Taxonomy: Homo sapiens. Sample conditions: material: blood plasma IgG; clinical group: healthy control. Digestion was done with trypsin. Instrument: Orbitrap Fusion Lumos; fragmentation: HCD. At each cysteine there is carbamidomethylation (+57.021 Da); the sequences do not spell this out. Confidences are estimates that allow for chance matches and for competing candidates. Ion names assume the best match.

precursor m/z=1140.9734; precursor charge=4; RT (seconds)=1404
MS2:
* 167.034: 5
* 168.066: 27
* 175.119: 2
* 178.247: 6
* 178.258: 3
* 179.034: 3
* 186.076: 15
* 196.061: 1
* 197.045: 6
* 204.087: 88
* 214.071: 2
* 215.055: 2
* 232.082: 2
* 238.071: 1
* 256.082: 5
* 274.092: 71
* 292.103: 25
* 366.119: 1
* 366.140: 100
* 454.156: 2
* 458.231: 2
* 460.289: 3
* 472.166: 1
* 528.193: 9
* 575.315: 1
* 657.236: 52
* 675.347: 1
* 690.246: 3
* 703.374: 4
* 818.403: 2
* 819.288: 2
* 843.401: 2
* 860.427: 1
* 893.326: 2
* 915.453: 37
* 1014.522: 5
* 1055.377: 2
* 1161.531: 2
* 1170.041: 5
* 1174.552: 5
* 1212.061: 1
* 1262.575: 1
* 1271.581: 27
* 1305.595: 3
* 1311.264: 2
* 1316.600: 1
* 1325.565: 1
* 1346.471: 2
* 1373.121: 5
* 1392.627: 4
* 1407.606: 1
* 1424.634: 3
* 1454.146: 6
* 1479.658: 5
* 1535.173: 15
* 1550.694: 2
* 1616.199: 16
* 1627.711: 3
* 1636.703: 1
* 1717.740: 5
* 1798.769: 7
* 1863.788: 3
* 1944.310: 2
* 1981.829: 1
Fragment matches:
175.119: y1 +R
460.289: y4 +TAI
575.315: y5 +D
703.374: y6 +Q
818.403: y7 +D
915.453: y8 +P
458.231: y8^2
1014.522: y9 +V
1174.552: y10 +C
1305.595: y11 +M
1392.627: y12 +S
1479.658: y13 +S
1550.694: y14 +A
675.347: b6
860.427: b8 +NA
1325.565: b12
1424.634: b13 +V
1636.703: b15 +PD
843.401: b8-17
1407.606: b13-17
168.066: HexNAc-2H2O oxonium
186.076: HexNAc-H2O oxonium
204.087: HexNAc oxonium
274.092: NeuAc-H2O oxonium
292.103: NeuAc oxonium
366.140: HexHexNAc oxonium
528.193: Hex2HexNAc oxonium
657.236: HexHexNAcNeuAc oxonium
1170.041: Y0^2
1271.581: Y1^2
1373.121: Y2^2
1454.146: Y3^2
1535.173: Y4^2
1616.199: Y5^2
Best candidate: GLTFQQNASSMCVPDQDTAIR with an N-glycan of about 2222 Da, composition not settled
Est. probability: 90%
Neutral mass: 4559.864 Da